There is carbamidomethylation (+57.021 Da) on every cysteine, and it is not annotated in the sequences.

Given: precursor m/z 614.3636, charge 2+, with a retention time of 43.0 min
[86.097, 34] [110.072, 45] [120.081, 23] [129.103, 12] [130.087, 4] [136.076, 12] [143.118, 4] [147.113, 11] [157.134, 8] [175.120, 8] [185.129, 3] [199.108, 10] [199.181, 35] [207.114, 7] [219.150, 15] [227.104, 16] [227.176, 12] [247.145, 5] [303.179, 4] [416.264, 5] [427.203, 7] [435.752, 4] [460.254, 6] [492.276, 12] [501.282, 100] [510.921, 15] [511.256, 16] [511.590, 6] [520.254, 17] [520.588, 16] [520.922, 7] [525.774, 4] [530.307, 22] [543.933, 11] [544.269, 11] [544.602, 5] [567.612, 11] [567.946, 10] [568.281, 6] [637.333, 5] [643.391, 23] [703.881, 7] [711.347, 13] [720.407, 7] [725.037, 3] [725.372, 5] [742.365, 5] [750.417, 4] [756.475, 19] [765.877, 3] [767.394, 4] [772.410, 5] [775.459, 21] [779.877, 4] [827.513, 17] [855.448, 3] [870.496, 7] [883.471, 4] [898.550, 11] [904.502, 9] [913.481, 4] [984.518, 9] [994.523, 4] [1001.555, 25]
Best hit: LLPETTEIAIK (good)
Modifications: none
Formula: C56H98N12O18
Explained intensity: 35%
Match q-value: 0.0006
Annotated peaks:
147.113: y1
775.459: y7
904.502: y8
1001.555: y9
501.282: y9^2
227.176: b2
129.103: y1-18
130.087: y1-17
492.276: y9-18^2
199.181: a2
86.097: immonium L/I
Likely interfering peptide: LGIHTDIYHANEGHAALLNLQR, charge 4, m/z 614.83; its peaks: y1 175.120, y2 303.179, y3 416.264, y4 530.307, b6 637.333, y5 643.391, b7 750.417, y6 756.475, y7 827.513, y8 898.550, b8 913.481

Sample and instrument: Sample details: organism: mouse cecal microbiota; treatment: 100% U-13C glucose labelling; medium: deoxygenated M9 medium with 0.3 g/L sodium thioglycolate; setting: anaerobic incubation. Proteins were cut into peptides with trypsin. The peptide ions were fragmented by HCD; the mass spectrometer was Orbitrap Fusion Lumos.